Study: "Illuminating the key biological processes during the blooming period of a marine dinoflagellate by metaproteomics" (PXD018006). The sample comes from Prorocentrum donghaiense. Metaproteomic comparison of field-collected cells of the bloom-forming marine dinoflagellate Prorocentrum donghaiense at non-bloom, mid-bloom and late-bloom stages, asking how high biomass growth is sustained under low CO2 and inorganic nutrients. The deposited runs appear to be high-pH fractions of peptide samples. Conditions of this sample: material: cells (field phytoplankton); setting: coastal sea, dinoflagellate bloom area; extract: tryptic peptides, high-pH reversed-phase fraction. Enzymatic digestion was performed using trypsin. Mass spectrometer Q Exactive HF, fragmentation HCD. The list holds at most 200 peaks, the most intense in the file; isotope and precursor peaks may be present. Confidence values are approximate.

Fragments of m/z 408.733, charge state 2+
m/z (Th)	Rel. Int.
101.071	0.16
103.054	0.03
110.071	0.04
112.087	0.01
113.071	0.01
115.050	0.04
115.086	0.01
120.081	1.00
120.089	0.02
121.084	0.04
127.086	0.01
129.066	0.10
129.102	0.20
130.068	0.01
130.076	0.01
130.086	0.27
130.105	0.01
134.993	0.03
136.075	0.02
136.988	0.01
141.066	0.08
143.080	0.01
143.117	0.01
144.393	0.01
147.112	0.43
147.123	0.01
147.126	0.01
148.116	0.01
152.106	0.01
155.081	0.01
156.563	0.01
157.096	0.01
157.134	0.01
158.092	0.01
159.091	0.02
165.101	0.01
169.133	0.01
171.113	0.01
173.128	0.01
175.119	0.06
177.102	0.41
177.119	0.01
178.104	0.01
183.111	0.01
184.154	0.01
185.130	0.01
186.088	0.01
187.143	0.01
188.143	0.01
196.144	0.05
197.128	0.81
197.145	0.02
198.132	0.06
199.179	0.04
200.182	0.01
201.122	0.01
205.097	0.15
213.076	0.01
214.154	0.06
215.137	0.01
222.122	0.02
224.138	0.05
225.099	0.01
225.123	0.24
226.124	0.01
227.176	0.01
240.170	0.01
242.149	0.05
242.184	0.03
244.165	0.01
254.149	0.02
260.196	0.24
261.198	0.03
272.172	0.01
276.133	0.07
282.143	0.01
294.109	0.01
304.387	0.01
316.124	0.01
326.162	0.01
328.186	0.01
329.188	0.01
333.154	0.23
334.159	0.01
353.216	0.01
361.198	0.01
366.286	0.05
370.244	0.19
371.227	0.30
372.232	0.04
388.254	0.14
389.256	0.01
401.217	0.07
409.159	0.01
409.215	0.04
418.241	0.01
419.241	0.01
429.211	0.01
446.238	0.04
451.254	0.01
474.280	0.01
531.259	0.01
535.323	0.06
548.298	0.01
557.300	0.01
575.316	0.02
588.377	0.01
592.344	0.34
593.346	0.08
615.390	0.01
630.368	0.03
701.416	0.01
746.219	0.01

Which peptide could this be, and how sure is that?
[Gln->pyro-Glu]-QLGFQIK (0.98)

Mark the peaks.
147.112 y1, 260.196 y2, 388.254 y3, 535.323 y4, 592.344 y5, 353.216 y6++, 225.123 b2, 282.143 b3, 429.211 b4, 129.102 y1-H2O, 130.086 y1-NH3, 242.184 y2-H2O, 370.244 y3-H2O, 371.227 y3-NH3, 575.316 y5-NH3, 197.128 a2, 254.149 a3, 401.217 a4, 143.117 int(LG-CO), 171.113 int(LG), 177.102 int(GF-CO), 205.097 int(GF), 214.154 int(QI-CO), 242.149 int(QI), 276.133 int(FQ), 333.154 int(GFQ), 446.238 int(LGFQ), 101.071 immonium Q, 120.081 immonium F, 121.084 immonium F 13C, 148.116 y1 13C, 178.104 int(GF-CO) 13C, 198.132 a2 13C, 226.124 b2 13C, 261.198 y2 13C, 334.159 int(GFQ) 13C, 372.232 y3-NH3 13C, 389.256 y3 13C, 593.346 y5 13C

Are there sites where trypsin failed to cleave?
None were missed.

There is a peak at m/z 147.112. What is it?
The ion at m/z 147.112 is y1, corresponding to the last residue (K), charge 1+.